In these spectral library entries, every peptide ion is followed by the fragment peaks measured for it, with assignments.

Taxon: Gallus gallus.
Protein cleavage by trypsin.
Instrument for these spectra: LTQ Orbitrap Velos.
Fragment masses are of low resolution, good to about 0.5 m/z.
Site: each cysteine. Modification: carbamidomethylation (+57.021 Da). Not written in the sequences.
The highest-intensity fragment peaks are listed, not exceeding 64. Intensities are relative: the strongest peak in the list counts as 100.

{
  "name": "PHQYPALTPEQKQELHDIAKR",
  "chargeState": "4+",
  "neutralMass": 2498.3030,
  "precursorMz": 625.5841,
  "m_z": [235.1,370.3,411.6,427.0,450.2,454.9,487.4,520.1,525.3,526.1,531.3,532.1,546.6,555.3,559.5,565.3,590.3,592.5,594.2,597.2,599.5,602.4,659.1,671.8,675.0,683.6,694.4,695.4,696.3,707.2,713.4,714.3,735.8,739.7,740.6,744.2,748.1,750.0,751.1,755.9,756.6,776.7,787.8,788.6,796.7,797.6,798.6,801.6,803.5,804.7,805.4,807.5,808.5,824.8,847.2,848.2,880.9,890.5,903.8,908.5,909.7,987.8,988.5,989.1],
  "intensity": [9,4,3,7,3,3,6,3,3,4,55,16,3,4,3,14,3,6,4,17,10,5,16,4,7,6,6,4,3,4,17,3,3,6,4,7,5,31,8,8,3,4,3,3,100,28,5,4,3,3,3,9,5,6,18,9,3,4,5,8,3,15,9,3],
  "annotation": ["b2","","","","","","y4","","","","y13+++","","","","","y14+++","","","","","","y5","y17+++","","","","b6","b6 iso1","","","y18+++","","","","","","y12++","y19-H2O+++","","","","","","","y13++","","","","","","","b7","b7 iso1","","y14++","","","b8-H2O","","b8","b8 iso1","y17++","b9-NH3",""]
}
Estimated probability: 99%

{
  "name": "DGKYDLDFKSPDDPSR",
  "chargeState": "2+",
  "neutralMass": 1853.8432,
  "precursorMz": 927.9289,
  "m_z": [342.2,359.3,360.3,446.3,464.3,465.5,474.3,579.2,658.5,686.4,687.4,692.5,756.5,773.5,774.4,778.1,789.6,790.5,807.4,808.5,840.6,842.0,842.9,862.0,870.7,871.5,893.0,893.7,897.1,901.5,902.5,954.5,955.6,967.6,1048.6,1049.6,1050.6,1082.5,1083.6,1115.6,1133.6,1134.7,1163.6,1164.7,1165.6,1169.7,1170.6,1266.7,1276.7,1277.7,1278.8,1381.7,1382.8,1383.7,1391.7,1392.7,1478.7,1479.8,1480.7,1496.7,1497.7,1498.7,1554.9,1555.8],
  "intensity": [7,84,19,8,9,8,30,14,5,40,18,14,5,81,33,9,8,6,44,16,9,7,7,13,100,27,14,13,5,24,8,26,9,8,79,49,9,43,14,9,13,10,25,14,8,10,7,6,26,20,6,34,35,11,26,13,14,12,11,87,46,24,16,6],
  "annotation": ["y3-NH3","y3","y3 iso1","b4-H2O","b4","","y4","b5","","y6","y6 iso1","b6","y7-NH3","y7","y7 iso1","y13++","b7-H2O","","b7","b7 iso1","","y14++","","","y15++","","","","","y8","y8 iso1","b8","b8 iso1","","y9","y9 iso1","","b9","b9 iso1","","","","y10","y10 iso1","","b10","b10 iso1","b11","y11","y11 iso1","","b12","b12 iso1","","y12","y12 iso1","b13-H2O","b13-H2O iso1","","b13","b13 iso1","","y13","y13 iso1"]
}
Estimated probability: 99%

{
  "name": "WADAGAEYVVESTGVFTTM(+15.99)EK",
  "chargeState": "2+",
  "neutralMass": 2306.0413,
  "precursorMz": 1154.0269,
  "m_z": [423.2,625.4,626.3,678.3,772.3,773.4,777.4,846.4,862.0,863.9,864.6,865.5,871.5,928.4,929.4,945.4,946.4,963.3,964.5,1029.4,1030.5,1052.8,1062.4,1081.5,1097.6,1113.3,1116.4,1117.5,1122.3,1123.1,1181.6,1192.6,1227.6,1228.5,1245.5,1246.5,1247.5,1277.9,1280.7,1281.8,1283.7,1309.7,1326.6,1340.9,1344.6,1345.6,1346.3,1362.6,1370.2,1388.4,1436.7,1443.6,1444.6,1518.6,1535.7,1536.7,1588.6,1589.6,1606.9,1607.7,1683.2,1683.8,1736.0,1736.9],
  "intensity": [12,23,10,9,60,18,9,12,9,14,15,10,16,26,16,17,8,33,12,24,58,9,9,9,12,12,63,45,27,14,14,9,10,12,51,49,14,8,10,16,10,9,10,8,80,100,13,10,12,10,8,24,67,11,13,29,17,9,20,47,11,10,12,17],
  "annotation": ["y3","y5","y5 iso1","","y6","y6 iso1","","b8-H2O","","","","","y7","y8","y8 iso1","b9-H2O","b9-H2O iso1","b9","","y9","","","b10","","","","y10","y10 iso1","","","","","","y11-NH3","y11","y11 iso1","","","","","","","y12-H2O","","y12","","","","","","b14","y13","","","b15","","","","y14","","","","y15",""]
}
Estimated probability: 99%

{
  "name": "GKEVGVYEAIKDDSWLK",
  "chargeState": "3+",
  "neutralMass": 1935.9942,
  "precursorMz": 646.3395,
  "m_z": [297.1,315.2,414.3,446.4,503.3,533.3,534.4,538.6,570.5,586.3,587.7,593.6,598.9,602.8,610.4,611.8,614.6,616.3,617.1,618.4,619.4,621.2,648.5,659.4,684.7,685.6,692.3,698.3,703.2,711.5,719.5,733.1,734.2,741.9,745.5,746.6,748.5,762.7,763.5,764.6,774.4,775.3,790.5,803.2,812.2,813.1,831.4,839.8,852.8,867.8,868.7,876.7,877.6,891.5,892.6,893.7,895.9,933.6,1004.7,1046.7,1075.7,1076.6,1204.7,1367.8],
  "intensity": [3,3,3,3,2,8,2,3,2,2,2,2,2,3,3,6,2,3,2,2,2,5,2,2,16,3,2,2,6,2,2,4,6,4,4,4,2,69,15,4,9,2,4,2,62,8,2,3,2,21,3,100,14,9,4,2,4,2,3,3,4,3,2,2],
  "annotation": ["b3-H2O","b3","b4","","","y4","y4 iso1","y9++","b6","","","","","y10++","","","","","","","","","","","y11++","","","","b13++","","","","y12++","","y6-H2O","","","y13++","","","","","","","y14++","","","","","y15-H2O++","","y15++","","y7","y7 iso1","","","b9","y8","b10","y9","y9 iso1","y10","y11"]
}
Estimated probability: 99%

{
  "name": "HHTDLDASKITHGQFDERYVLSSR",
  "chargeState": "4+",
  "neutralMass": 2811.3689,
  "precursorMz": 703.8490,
  "m_z": [275.2,440.9,496.2,496.9,505.4,506.3,531.9,560.4,565.9,601.6,604.1,646.1,655.8,661.0,665.3,666.0,670.0,675.2,676.1,719.5,720.4,724.6,728.8,729.6,730.9,737.2,769.3,775.0,788.9,797.7,798.6,807.7,813.4,825.3,826.3,833.8,834.6,841.2,847.1,848.2,849.0,849.7,871.6,872.4,876.7,877.6,884.8,885.5,886.7,887.5,892.7,893.6,894.7,902.8,903.6,904.7,905.5,968.3,969.1,1005.5,1012.8,1047.9,1085.8,1105.8],
  "intensity": [11,10,3,4,92,9,6,3,5,5,5,3,3,3,17,7,45,4,3,6,4,3,17,13,3,3,3,17,4,30,6,5,16,5,4,7,7,7,100,58,11,4,5,3,5,4,3,4,15,6,15,24,6,28,5,25,8,3,4,3,4,4,3,5],
  "annotation": ["b2","y7++","","","y8++","","","","","","","","","","","","b12-H2O++","","","b6","","","y12++","","","","","y20+++","","y13++","","","y21+++","","","","","","y22+++","","","","","","","","","","","","y23+++","b16-H2O++","","b16++","","y15++","","","","b9","","","",""]
}
Estimated probability: 99%